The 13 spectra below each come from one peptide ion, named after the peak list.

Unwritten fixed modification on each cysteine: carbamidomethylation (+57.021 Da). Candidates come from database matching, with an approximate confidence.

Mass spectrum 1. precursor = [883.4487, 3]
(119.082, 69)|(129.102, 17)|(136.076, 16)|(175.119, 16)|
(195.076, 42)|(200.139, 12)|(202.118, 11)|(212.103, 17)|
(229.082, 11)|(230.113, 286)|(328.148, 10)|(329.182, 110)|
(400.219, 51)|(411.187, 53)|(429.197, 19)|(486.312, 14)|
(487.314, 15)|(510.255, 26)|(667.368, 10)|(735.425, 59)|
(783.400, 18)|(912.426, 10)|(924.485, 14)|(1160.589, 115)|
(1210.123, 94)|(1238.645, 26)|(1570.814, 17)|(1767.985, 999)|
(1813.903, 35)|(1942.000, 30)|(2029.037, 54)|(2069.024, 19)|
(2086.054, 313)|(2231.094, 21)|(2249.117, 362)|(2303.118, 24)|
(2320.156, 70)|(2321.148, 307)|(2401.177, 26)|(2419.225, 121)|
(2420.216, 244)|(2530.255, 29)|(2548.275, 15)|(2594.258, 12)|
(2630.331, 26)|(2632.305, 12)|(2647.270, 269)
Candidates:
  TQVAYGSKNEIIRFEETLYGSSR (99%)
Modifications: none
Cleavages seen: 10 of 22
Precursor neutral mass: 2647.324 Da
Peaks accounted for: 136.076 immonium Y; 175.119 y1; 202.118 a2; 212.103 b2-H2O; 230.113 b2; 329.182 b3; 400.219 b4; 783.400 y7; 1160.589 y20²⁺; 1210.123 y21²⁺; 1570.814 y13; 1813.903 y15; 1942.000 y16; 2029.037 y17; 2069.024 y18-NH3; 2086.054 y18; 2231.094 y19-H2O; 2249.117 y19; 2303.118 y20-NH3; 2320.156 y20; 2419.225 y21; 2420.216 y21 iso1; 2530.255 y22-NH3

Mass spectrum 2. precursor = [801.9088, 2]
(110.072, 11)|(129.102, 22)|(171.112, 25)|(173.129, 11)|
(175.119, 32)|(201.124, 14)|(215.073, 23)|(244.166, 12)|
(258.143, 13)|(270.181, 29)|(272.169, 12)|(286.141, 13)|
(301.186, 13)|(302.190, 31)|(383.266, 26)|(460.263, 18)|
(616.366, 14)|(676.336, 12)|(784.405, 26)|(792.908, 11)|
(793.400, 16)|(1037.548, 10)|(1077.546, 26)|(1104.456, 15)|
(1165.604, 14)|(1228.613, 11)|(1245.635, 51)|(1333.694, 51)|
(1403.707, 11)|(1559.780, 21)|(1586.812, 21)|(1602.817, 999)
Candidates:
  VAVLVGESGDTDRER (90%)
Modifications: none
Cleavages seen: 6 of 14
Precursor neutral mass: 1601.803 Da
Peaks accounted for: 171.112 b2; 175.119 y1; 270.181 b3; 383.266 b4; 460.263 y3; 676.336 y5; 792.908 parent-H2O²⁺; 793.400 parent-NH3²⁺; 1104.456 y10-NH3; 1602.817 parent

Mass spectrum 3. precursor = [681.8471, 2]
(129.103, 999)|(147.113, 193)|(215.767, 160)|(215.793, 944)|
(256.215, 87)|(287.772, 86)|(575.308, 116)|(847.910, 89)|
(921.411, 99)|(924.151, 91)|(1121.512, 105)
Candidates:
  KLAESSGDSGANVK (90%)
Modifications: none
Cleavages seen: 4 of 13
Precursor neutral mass: 1361.680 Da
Peaks accounted for: 129.103 y1-H2O; 147.113 y1; 575.308 y6; 921.411 y10; 1121.512 y12

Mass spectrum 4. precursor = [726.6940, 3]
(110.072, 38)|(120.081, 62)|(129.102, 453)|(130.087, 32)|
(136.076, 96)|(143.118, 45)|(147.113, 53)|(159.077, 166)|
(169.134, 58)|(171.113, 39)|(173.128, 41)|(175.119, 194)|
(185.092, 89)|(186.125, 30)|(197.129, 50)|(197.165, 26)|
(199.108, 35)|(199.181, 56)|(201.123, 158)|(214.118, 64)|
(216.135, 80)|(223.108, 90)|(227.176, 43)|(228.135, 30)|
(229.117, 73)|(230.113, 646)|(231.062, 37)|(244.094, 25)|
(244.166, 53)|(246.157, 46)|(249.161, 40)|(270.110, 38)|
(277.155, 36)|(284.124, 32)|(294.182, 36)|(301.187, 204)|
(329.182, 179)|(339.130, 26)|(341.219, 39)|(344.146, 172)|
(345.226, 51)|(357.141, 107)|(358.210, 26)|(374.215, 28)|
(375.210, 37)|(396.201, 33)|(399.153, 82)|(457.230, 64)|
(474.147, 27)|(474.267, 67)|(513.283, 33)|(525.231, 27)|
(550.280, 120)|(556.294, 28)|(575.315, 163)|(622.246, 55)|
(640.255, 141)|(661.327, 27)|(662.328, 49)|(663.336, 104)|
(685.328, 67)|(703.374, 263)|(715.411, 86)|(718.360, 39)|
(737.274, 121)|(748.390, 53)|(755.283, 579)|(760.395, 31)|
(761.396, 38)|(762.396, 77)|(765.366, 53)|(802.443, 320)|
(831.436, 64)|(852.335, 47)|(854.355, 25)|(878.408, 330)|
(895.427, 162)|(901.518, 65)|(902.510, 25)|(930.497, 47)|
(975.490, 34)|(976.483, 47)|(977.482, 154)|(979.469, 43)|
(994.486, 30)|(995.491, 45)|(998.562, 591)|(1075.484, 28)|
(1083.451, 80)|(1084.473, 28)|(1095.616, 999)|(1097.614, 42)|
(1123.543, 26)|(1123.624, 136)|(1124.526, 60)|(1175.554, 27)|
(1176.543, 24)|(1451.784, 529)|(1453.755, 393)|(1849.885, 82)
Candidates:
  TGAVPGDSPADDPPVVQTEVAR (99%)
Modifications: none
Cleavages seen: 14 of 21
Precursor neutral mass: 2177.060 Da
Peaks accounted for: 159.077 b2; 175.119 y1; 228.135 internal-GAV; 230.113 b3; 246.157 y2; 270.110 internal-PGD; 284.124 internal-PAD; 294.182 internal-PPV; 301.187 a4; 329.182 b4; 345.226 y3; 357.141 internal-PGDS; 399.153 internal-PADD; 474.267 y4; 525.231 internal-PGDSPA; 575.315 y5; 663.336 y12²⁺; 703.374 y6; 802.443 y7; 901.518 y8; 998.562 y9; 1083.451 b12; 1095.616 y10; 1849.885 y18

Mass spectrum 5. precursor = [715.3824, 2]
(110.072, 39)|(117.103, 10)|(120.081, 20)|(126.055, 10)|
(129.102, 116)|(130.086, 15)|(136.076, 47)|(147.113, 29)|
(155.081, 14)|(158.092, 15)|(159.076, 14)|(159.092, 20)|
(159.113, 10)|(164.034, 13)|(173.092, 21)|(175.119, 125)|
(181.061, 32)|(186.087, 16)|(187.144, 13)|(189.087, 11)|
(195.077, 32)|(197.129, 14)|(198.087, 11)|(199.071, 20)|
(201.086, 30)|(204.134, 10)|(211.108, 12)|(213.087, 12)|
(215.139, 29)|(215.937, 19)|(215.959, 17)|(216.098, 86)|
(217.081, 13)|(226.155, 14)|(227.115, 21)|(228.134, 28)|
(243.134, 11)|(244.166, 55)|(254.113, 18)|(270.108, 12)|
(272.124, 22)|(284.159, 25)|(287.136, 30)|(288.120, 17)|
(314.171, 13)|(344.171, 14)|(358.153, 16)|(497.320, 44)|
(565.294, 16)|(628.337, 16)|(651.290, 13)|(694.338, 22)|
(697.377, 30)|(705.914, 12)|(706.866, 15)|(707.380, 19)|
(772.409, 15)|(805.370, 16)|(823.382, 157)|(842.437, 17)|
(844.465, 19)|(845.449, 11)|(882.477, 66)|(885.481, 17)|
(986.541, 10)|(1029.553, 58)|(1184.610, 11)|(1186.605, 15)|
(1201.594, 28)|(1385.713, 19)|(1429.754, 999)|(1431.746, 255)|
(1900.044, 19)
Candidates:
  SREATIQSPVWR (90%)
Modifications: none
Cleavages seen: 5 of 11
Precursor neutral mass: 1428.750 Da
Peaks accounted for: 158.092 y1-NH3; 159.092 immonium W; 175.119 y1; 227.115 b2-NH3; 344.171 y2-NH3; 628.337 b11²⁺; 706.866 parent-NH3²⁺; 772.409 y6; 885.481 y7; 986.541 y8; 1186.605 y10; 1429.754 parent

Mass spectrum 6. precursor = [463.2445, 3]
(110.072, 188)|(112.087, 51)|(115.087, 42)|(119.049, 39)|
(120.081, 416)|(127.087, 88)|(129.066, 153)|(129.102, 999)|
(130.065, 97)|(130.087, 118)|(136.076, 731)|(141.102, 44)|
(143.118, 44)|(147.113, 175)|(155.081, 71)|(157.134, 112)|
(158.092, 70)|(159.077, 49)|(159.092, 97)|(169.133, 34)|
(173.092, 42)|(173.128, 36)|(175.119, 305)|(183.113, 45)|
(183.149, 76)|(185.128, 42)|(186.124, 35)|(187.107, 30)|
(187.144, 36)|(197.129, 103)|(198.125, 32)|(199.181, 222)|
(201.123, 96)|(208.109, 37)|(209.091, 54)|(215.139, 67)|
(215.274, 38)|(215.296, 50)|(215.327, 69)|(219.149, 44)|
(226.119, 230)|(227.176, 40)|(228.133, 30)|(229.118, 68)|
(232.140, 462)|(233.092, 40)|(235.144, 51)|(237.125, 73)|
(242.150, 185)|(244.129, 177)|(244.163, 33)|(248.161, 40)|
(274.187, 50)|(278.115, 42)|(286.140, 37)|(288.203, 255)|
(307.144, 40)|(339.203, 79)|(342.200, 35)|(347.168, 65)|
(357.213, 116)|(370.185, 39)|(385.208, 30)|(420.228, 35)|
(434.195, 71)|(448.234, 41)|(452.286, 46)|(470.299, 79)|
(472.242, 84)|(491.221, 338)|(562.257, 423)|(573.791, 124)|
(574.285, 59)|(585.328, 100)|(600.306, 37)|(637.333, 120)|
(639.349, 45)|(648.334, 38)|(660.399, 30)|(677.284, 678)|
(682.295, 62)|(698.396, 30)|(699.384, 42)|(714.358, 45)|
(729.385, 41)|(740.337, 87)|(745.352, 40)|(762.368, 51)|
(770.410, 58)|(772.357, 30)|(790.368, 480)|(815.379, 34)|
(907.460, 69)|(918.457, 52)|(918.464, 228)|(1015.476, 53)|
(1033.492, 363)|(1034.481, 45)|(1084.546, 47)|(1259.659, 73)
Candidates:
  GALIDKLDAGSDGR (99%)
Modifications: none
Cleavages seen: 12 of 13
Precursor neutral mass: 1386.712 Da
Peaks accounted for: 112.087 immonium R-NH3; 129.066 b2; 158.092 y1-NH3; 175.119 y1; 209.091 y4-NH3²⁺; 232.140 y2; 242.150 b3; 342.200 internal-LID; 347.168 y3; 357.213 internal-IDK; 434.195 y4; 470.299 internal-LIDK; 472.242 internal-DKLD; 491.221 y5; 562.257 y6; 573.791 y11²⁺; 677.284 y7; 772.357 y8-H2O; 790.368 y8; 918.464 y9; 1015.476 y10-H2O; 1033.492 y10; 1259.659 y12

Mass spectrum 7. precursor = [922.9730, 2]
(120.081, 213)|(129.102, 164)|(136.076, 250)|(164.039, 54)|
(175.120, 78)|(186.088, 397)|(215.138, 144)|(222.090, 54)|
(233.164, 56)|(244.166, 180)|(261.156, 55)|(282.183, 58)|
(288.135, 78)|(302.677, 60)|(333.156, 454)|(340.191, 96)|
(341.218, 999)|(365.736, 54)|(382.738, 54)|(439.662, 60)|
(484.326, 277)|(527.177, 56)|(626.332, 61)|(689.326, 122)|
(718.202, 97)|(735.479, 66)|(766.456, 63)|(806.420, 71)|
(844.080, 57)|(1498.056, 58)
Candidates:
  ANFLSADDFEPALIPPK (90%)
Modifications: none
Cleavages seen: 5 of 16
Precursor neutral mass: 1843.931 Da
Peaks accounted for: 120.081 immonium F; 129.102 y1-H2O; 186.088 b2; 244.166 y2; 282.183 internal-PAL; 333.156 b3; 341.218 y3; 735.479 y7

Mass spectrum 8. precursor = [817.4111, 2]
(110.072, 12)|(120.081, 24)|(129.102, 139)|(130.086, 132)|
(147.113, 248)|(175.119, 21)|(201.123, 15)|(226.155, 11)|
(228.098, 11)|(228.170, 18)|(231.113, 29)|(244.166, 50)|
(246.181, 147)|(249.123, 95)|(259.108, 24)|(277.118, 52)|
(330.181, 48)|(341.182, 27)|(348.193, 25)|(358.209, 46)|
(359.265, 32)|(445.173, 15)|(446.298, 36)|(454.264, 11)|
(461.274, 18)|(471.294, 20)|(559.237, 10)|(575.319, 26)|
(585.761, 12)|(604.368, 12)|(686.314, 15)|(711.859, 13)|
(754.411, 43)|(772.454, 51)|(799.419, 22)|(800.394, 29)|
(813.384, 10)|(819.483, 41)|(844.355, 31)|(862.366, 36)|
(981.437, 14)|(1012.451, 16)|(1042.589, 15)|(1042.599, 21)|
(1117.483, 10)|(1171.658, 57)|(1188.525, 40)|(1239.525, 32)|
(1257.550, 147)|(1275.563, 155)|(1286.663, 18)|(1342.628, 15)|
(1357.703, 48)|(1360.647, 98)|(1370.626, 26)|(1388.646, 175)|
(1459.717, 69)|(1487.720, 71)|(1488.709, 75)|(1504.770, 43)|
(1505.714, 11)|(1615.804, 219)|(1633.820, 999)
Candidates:
  EFADENRPASASLVK (99%)
Modifications: none
Cleavages seen: 12 of 14
Precursor neutral mass: 1632.808 Da
Peaks accounted for: 120.081 immonium F; 129.102 y1-H2O; 130.086 y1-NH3; 147.113 y1; 201.123 internal-SL; 228.170 y2-H2O; 246.181 y2; 249.123 a2; 259.108 b2-H2O; 277.118 b2; 359.265 y3; 445.173 b4-H2O; 446.298 y4; 585.761 b11-H2O²⁺; 604.368 y6; 686.314 b13-NH3²⁺; 772.454 y8; 844.355 b7-H2O; 862.366 b7; 1012.451 b9-H2O; 1042.599 y10; 1117.483 b10; 1171.658 y11; 1188.525 b11; 1257.550 b12-H2O; 1275.563 b12; 1286.663 y12; 1357.703 y13; 1360.647 a13; 1370.626 b13-H2O; 1388.646 b13; 1459.717 a14; 1487.720 b14; 1504.770 y14; 1633.820 parent

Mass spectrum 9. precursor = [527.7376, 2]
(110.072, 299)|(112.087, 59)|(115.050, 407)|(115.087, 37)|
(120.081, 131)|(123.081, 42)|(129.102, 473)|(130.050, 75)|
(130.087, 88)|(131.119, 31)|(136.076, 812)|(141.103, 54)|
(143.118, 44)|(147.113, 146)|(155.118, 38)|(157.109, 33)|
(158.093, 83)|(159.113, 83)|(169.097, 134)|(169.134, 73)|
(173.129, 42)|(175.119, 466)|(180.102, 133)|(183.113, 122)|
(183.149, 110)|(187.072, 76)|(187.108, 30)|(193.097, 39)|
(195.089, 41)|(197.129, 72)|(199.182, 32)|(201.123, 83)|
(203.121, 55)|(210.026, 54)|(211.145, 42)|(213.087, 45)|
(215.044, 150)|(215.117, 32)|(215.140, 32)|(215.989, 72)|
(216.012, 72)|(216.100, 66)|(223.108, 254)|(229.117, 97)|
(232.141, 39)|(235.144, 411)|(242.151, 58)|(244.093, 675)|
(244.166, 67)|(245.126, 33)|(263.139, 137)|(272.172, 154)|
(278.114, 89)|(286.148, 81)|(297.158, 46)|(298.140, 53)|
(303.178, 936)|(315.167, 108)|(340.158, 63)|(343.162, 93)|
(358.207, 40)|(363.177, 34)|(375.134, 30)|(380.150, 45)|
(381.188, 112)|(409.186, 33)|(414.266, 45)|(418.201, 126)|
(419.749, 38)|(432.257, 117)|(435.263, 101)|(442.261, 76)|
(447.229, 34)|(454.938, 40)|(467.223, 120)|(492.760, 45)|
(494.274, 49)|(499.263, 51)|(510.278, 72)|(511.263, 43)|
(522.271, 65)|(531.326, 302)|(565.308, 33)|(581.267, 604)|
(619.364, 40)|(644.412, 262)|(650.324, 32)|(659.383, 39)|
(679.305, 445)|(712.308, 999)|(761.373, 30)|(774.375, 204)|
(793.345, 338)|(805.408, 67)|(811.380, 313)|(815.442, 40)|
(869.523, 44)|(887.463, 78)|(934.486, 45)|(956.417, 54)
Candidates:
  GGEVMYDQR (90%)
Modifications: none
Cleavages seen: 7 of 8
Precursor neutral mass: 1053.461 Da
Peaks accounted for: 112.087 immonium R-NH3; 115.050 b2; 136.076 immonium Y; 157.109 y1-H2O; 158.093 y1-NH3; 175.119 y1; 187.072 internal-GE; 201.123 internal-EV-CO; 216.100 a3; 229.117 internal-EV; 244.093 b3; 286.148 y2-NH3; 303.178 y2; 315.167 a4; 343.162 b4; 418.201 y3; 581.267 y4; 712.308 y5; 811.380 y6

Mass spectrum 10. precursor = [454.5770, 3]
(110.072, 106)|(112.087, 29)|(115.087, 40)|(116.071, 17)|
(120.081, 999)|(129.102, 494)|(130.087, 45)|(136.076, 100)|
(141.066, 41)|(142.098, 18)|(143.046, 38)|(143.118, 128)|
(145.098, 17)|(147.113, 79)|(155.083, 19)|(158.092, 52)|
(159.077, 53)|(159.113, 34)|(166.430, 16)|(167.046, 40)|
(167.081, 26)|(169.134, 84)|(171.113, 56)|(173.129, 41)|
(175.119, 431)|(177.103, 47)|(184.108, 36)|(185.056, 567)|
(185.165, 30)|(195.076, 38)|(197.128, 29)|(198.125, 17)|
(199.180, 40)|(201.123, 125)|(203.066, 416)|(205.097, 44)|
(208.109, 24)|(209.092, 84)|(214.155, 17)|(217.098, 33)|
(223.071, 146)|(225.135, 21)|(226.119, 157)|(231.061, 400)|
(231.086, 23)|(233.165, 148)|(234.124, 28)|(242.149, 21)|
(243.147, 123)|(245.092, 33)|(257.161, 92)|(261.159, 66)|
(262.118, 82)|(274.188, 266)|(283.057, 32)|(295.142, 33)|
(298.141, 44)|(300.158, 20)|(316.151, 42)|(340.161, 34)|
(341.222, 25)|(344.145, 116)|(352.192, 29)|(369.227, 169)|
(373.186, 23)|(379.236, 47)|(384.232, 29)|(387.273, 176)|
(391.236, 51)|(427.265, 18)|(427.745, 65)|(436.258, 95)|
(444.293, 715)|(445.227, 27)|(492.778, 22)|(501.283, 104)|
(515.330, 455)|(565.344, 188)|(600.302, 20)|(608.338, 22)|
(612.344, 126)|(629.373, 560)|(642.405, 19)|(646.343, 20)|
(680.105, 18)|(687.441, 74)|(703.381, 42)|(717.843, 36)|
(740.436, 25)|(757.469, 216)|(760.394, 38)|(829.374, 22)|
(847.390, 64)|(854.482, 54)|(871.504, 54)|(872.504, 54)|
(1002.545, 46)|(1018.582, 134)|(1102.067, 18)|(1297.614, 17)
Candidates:
  DDLFNKNAGIVR (99%)
Modifications: none
Cleavages seen: 10 of 11
Precursor neutral mass: 1360.709 Da
Peaks accounted for: 112.087 immonium R-NH3; 120.081 immonium F; 143.118 internal-GI-CO; 158.092 y1-NH3; 171.113 internal-GI; 175.119 y1; 203.066 a2; 231.061 b2; 233.165 internal-LF-CO; 234.124 internal-FN-CO; 242.149 internal-AGI; 243.147 internal-NK; 257.161 y2-NH3; 261.159 internal-LF; 262.118 internal-FN; 274.188 y2; 316.151 a3; 344.145 b3; 379.236 y7²⁺; 387.273 y3; 427.265 y4-NH3; 427.745 y8-NH3²⁺; 436.258 y8²⁺; 444.293 y4; 501.283 y9-NH3²⁺; 515.330 y5; 612.344 y6-NH3; 629.373 y6; 740.436 y7-NH3; 757.469 y7; 847.390 b7; 854.482 y8-NH3; 871.504 y8; 872.504 y8 iso1; 1018.582 y9

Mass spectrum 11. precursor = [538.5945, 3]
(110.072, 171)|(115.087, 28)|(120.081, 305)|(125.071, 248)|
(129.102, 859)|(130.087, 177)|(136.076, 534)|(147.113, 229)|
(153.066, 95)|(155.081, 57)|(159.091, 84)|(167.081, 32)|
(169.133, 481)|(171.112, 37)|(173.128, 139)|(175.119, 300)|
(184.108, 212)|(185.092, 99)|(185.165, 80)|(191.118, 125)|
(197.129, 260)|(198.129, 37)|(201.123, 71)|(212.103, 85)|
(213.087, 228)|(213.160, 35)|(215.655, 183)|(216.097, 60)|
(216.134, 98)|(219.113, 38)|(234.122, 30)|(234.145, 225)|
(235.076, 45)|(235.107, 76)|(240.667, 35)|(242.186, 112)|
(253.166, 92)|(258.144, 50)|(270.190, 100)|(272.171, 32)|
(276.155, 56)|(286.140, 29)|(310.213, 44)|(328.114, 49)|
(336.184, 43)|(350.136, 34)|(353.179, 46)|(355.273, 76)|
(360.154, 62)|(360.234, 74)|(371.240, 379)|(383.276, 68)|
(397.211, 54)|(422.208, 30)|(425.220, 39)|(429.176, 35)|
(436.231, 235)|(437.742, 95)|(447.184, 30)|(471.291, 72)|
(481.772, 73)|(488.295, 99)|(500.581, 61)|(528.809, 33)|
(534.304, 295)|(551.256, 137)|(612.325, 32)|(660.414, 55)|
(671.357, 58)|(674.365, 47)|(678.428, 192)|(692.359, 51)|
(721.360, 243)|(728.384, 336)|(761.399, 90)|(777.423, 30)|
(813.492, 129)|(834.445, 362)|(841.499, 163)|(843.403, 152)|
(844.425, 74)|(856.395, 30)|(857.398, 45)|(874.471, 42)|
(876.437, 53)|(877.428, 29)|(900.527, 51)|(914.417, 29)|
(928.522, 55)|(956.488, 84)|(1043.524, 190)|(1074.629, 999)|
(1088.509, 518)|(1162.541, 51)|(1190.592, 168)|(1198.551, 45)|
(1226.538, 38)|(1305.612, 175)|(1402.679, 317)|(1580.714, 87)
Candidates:
  NPPDFSIDGHYPVR (99%)
Modifications: none
Cleavages seen: 12 of 13
Precursor neutral mass: 1612.762 Da
Peaks accounted for: 110.072 immonium H; 120.081 immonium F; 136.076 immonium Y; 175.119 y1; 184.108 a2; 212.103 b2; 286.140 internal-IDG; 336.184 y5²⁺; 350.136 internal-DFS; 360.154 internal-PDF; 371.240 y3; 422.208 y7²⁺; 447.184 internal-PDFS; 500.581 y13³⁺; 534.304 y4; 671.357 y5; 728.384 y6; 843.403 y7; 956.488 y8; 1043.524 y9; 1190.592 y10; 1305.612 y11; 1402.679 y12

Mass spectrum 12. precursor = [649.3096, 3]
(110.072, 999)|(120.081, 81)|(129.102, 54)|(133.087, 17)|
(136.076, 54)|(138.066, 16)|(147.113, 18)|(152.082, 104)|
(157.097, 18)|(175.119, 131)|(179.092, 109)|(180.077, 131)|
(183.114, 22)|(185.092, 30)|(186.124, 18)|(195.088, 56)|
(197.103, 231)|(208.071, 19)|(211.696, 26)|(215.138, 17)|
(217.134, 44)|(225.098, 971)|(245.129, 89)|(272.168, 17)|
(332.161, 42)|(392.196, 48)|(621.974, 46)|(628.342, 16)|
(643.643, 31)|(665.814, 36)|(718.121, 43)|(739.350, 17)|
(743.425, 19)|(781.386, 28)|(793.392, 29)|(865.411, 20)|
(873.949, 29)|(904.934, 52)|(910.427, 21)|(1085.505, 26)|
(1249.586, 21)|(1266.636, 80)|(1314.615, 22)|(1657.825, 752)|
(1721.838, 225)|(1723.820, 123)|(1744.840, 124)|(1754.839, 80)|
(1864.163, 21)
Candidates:
  HSPFFPGYRPQFYM[Oxidation]R (90%)
Modifications: oxidation on M14
Cleavages seen: 6 of 14
Precursor neutral mass: 1944.907 Da
Peaks accounted for: 110.072 immonium H; 120.081 immonium F; 136.076 immonium Y; 157.097 internal-SP-CO; 175.119 y1; 185.092 internal-SP; 197.103 a2; 217.134 internal-PF-CO; 225.098 b2; 245.129 internal-PF; 332.161 internal-SPF; 392.196 internal-PFF; 643.643 parent-NH3³⁺; 665.814 y10²⁺; 739.350 y11²⁺; 904.934 y14²⁺; 1266.636 y10-CH4SO; 1314.615 b11; 1657.825 y13-CH4SO; 1721.838 y13

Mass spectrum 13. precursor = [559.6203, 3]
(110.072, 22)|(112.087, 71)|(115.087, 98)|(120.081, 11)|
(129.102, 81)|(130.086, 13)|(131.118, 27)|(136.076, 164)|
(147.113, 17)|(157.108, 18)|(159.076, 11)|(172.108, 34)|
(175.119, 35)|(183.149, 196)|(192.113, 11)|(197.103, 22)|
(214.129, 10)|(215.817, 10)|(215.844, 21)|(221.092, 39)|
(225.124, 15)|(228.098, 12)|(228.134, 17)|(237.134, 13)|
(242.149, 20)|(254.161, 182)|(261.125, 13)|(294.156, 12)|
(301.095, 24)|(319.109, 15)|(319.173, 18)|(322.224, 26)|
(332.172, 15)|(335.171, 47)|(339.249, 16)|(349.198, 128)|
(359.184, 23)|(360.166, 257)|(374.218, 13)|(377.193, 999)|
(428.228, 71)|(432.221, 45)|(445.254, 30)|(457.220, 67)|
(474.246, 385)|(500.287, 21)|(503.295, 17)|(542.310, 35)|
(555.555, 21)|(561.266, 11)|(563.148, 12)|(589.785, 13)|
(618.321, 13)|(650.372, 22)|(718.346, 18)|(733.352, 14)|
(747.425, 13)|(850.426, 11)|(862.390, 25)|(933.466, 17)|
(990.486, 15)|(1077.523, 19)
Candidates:
  LQSAVTSKEDDAIGSR (90%)
Modifications: none
Cleavages seen: 10 of 15
Precursor neutral mass: 1675.839 Da
Peaks accounted for: 112.087 immonium R-NH3; 157.108 y1-H2O; 175.119 y1; 225.124 b2-NH3; 242.149 b2; 319.173 y3; 503.295 y5; 589.785 y11²⁺; 618.321 y6; 718.346 y14²⁺; 733.352 y7; 862.390 y8; 990.486 y9; 1077.523 y10

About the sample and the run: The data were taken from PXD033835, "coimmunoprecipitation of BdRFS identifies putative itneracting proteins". Sampled organism(s): Brachypodium distachyon. The protein sample was treated with trypsin for digestion. Spectra were acquired on Q Exactive HF. The software merged each recognised isotope cluster into one peak at charge 1.